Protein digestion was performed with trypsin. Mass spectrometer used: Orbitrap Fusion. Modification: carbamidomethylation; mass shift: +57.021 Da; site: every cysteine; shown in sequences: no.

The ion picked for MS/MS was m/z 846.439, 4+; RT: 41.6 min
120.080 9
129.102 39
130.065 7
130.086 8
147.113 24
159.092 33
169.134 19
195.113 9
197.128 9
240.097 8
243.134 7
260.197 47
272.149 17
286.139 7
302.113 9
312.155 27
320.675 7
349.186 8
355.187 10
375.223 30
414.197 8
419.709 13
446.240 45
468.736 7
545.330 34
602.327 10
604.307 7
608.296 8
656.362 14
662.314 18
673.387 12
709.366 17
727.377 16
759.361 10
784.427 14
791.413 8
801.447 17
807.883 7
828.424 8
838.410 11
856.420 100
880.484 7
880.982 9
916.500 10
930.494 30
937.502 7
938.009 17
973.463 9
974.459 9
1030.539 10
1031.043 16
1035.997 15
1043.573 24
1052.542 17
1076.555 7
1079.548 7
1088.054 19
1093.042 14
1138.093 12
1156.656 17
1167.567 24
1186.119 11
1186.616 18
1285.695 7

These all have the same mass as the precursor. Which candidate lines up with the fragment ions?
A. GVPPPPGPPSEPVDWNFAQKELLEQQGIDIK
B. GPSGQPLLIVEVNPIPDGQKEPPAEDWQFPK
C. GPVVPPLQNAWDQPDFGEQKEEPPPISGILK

A
The counts of b and y ions that match are 16 for A, 1 for B and 2 for C.

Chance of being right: 0.99
Fragment assignments: Imm-F (120.080) | a2 (129.102) | y1-17 (130.086) | y1 (147.113) | Imm-W (159.092) | VP-28 internal (169.134) | PP internal (195.113) | VP internal (197.128) | EL internal (243.134) | y2 (260.197) | GID internal (286.139) | DW internal (302.113) | PVD internal (312.155) | PPPG internal (349.186) | y3 (375.223) | QGID internal (414.197) | PPPPG internal (446.240) | y5 (545.330) | b7 (602.327) | y6-17 (656.362) | y6 (673.387) | y7-17 (784.427) | y7 (801.447) | y15(2+) (880.484) | y15(2+)+i (880.982) | y8 (930.494) | y16(2+) (937.502) | y17(2+) (1030.539) | y17(2+)+i (1031.043) | y9 (1043.573) | y18-17(2+) (1079.548) | y18(2+) (1088.054) | y10 (1156.656) | y20(2+) (1186.119) | y20(2+)+i (1186.616) | y11 (1285.695)